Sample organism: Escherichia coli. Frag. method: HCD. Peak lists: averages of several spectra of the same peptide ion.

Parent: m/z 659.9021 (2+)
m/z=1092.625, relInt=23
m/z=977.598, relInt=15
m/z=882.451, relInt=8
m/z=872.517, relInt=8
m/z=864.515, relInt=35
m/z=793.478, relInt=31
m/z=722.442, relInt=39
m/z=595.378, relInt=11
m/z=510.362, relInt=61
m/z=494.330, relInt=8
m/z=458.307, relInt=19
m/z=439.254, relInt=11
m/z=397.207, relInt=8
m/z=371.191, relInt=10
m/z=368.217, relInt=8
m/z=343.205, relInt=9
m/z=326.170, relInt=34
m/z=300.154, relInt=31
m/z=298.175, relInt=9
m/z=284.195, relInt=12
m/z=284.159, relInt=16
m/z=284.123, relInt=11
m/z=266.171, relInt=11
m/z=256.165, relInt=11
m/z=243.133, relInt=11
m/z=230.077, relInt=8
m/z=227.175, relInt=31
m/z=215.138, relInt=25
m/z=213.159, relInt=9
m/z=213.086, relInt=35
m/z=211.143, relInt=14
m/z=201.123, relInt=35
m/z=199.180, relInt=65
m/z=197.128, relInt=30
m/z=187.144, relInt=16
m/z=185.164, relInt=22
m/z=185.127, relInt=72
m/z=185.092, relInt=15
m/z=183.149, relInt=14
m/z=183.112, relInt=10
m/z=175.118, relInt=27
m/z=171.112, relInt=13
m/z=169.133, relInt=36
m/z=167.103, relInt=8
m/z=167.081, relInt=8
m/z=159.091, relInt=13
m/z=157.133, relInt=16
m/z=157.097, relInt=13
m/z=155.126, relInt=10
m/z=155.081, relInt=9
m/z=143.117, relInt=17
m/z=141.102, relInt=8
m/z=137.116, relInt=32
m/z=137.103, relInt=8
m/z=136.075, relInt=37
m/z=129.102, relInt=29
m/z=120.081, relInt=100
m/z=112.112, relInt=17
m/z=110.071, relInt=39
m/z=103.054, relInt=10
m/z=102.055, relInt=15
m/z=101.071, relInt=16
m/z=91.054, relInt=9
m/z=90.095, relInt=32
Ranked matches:
* LLDLAAPDIIVR[Label:13C(6)15N(4)] (near certain, 99%)
PTMs: a heavy SILAC label on R12
Molecular formula: C54[13C]6H105N11[15N]4O17
Share of listed intensity explained: 36%
Bonds covered: 8 of 11
Residues whose order the peaks leave open: P7-D8
Fragment matches: {"185.127": "y1", "199.180": "a2", "227.175": "b2", "256.165": "internal LAA", "284.123": "internal APD", "284.195": "y2", "300.154": "internal DLA", "326.170": "internal PDI", "371.191": "internal DLAA", "397.207": "internal APDI", "439.254": "internal PDII", "510.362": "y4", "722.442": "y6", "793.478": "y7", "864.515": "y8", "977.598": "y9", "1092.625": "y10"}